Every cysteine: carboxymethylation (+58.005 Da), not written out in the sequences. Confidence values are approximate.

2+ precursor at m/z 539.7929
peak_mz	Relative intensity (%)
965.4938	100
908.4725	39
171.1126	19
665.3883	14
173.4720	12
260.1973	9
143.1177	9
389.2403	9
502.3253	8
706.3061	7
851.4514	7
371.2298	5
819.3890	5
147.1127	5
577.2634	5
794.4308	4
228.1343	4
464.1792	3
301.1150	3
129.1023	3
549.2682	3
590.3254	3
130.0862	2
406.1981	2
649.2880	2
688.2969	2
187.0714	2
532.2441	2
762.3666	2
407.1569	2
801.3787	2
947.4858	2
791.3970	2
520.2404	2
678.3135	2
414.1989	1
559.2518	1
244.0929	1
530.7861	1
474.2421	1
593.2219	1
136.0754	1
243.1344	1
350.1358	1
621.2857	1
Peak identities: 965.4938 -> y9; 908.4725 -> y8; 171.1126 -> b2; 665.3883 -> y5; 260.1973 -> y2; 143.1177 -> a2; 389.2403 -> y3; 502.3253 -> y4; 851.4514 -> y7; 371.2298 -> y3-H2O; 819.3890 -> b8; 147.1127 -> y1; 577.2634 -> b6; 794.4308 -> y6; 228.1343 -> b3; 301.1150 -> internal GGGE; 129.1023 -> y1-H2O; 549.2682 -> a6; 130.0862 -> y1-NH3; 406.1981 -> internal EYI; 187.0714 -> internal GE; 407.1569 -> internal GGEY; 801.3787 -> b8-H2O; 947.4858 -> y9-H2O; 791.3970 -> a8; 414.1989 -> b5; 559.2518 -> b6-H2O; 244.0929 -> internal GGE; 530.7861 -> precursor-H2O²⁺; 474.2421 -> y9-H2O²⁺; 136.0754 -> imm Y; 243.1344 -> internal IE; 350.1358 -> internal GEY
Best candidate: IGGGEYIELK (99%)
Formula: C49H79N11O16; Calculated monoisotopic mass: 1077.5706 Da; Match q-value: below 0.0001; Precursor neutral mass: 1077.571 Da

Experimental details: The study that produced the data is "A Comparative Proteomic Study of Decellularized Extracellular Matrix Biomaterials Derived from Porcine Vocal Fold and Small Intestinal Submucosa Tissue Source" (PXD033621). The sample analysed here came from Sus scrofa. Sample details: material: vocal fold; treatment: decellularized. The sample was digested using trypsin. Spectrometer: Orbitrap Fusion.